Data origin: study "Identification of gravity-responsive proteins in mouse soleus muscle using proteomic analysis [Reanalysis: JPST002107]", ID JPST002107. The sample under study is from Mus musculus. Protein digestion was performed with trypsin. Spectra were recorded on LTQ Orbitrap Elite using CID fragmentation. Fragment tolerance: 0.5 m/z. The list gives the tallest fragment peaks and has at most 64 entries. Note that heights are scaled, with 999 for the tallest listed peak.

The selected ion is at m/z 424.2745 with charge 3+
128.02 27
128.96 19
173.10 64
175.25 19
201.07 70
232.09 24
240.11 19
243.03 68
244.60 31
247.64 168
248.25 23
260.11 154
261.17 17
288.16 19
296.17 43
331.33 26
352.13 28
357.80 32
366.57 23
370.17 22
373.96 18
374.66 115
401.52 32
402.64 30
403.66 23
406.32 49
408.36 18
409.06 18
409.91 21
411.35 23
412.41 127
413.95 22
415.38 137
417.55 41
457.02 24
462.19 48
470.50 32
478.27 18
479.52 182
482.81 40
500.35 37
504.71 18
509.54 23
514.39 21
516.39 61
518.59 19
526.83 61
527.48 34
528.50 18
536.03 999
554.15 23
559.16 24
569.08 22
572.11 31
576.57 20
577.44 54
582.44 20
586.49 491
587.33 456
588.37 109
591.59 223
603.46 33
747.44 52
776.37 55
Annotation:
603.46 y5
479.52 y8++
536.03 y9++
586.49 y10++
201.07 b2
296.17 b3-H2O
173.10 a2
Shortlist:
  VTLLIKDVNKK, probability 0.99
Molecular formula: C58H107N15O16
Calculated monoisotopic mass: 1269.8020 Da
Mass error: -0.3 ppm
Bond coverage: 4 of 10
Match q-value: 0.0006
Observed mass: 1269.802 Da
Residues the ladder does not order: L4-K6, D7-K11